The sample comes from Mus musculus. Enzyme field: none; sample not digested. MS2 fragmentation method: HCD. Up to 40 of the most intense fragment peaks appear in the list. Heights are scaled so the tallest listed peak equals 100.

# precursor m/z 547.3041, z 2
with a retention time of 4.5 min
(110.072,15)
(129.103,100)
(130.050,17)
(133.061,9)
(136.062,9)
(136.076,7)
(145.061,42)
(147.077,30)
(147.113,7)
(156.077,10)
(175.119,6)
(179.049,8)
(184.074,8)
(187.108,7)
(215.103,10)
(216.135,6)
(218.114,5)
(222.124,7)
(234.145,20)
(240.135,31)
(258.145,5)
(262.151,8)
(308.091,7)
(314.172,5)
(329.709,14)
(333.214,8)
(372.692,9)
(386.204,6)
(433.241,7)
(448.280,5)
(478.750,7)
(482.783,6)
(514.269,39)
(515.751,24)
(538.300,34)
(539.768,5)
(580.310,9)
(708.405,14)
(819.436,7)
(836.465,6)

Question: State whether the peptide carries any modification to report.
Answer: The answer is no.

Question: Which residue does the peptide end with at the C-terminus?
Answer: Q (glutamine).

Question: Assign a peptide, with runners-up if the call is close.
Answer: EKQKFKSAQ, 0.99

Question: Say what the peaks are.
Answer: [(130.050, "y1-NH3"), (147.077, "y1"), (218.114, "y2"), (240.135, "b2-H2O"), (258.145, "b2"), (386.204, "b3"), (433.241, "y4"), (482.783, "y8++"), (538.300, "prec-H2O++"), (580.310, "y5"), (708.405, "y6"), (819.436, "y7-NH3"), (836.465, "y7")]

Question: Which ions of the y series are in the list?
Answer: y1, y2, y4, y5, y6, y7 and y8.